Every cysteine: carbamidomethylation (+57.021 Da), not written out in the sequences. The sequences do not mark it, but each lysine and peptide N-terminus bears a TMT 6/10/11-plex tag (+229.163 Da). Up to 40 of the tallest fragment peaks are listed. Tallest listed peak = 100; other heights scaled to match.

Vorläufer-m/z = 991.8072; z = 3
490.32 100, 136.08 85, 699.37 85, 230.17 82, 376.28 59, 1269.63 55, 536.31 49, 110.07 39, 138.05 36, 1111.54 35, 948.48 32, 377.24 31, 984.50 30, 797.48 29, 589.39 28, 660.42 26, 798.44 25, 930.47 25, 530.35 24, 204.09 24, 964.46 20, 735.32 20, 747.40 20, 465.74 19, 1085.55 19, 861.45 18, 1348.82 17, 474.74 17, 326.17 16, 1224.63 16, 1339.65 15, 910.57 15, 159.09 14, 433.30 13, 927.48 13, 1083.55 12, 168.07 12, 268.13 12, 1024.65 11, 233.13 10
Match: FLPCNSYIDSYDPSTGEVYCK [99%]
Mods: only the fixed ones | Chemical formula: C127[13C]8H199N27[15N]2O42S2 | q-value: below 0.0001 | Source protein: 2-aminomuconic semialdehyde dehydrogenase (Aldh8a1, Q8BH00) | Protein positions: 18-38 | Measured neutral mass: 2972.400 Da
Fragment matches:
136.08,imm(Y)
230.17,intact tag
376.28,y1
377.24,b1
490.32,b2
536.31,y2
699.37,y3
735.32,PCNSYI internal
747.40,b4
798.44,y4
861.45,b5
927.48,y5
930.47,b6-H2O
948.48,b6
984.50,y6
1083.55,a7
1085.55,y7
1111.54,b7
1224.63,b8
1269.63,y9
1339.65,b9

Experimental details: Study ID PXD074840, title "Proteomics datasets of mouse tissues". This sample is of Mus musculus origin. Conditions of this sample: strain: C57BL/6N; sex: male and female mixed in TMT set. Enzymatic digestion was performed using trypsin. Instrument: Orbitrap Exploris 240, HCD.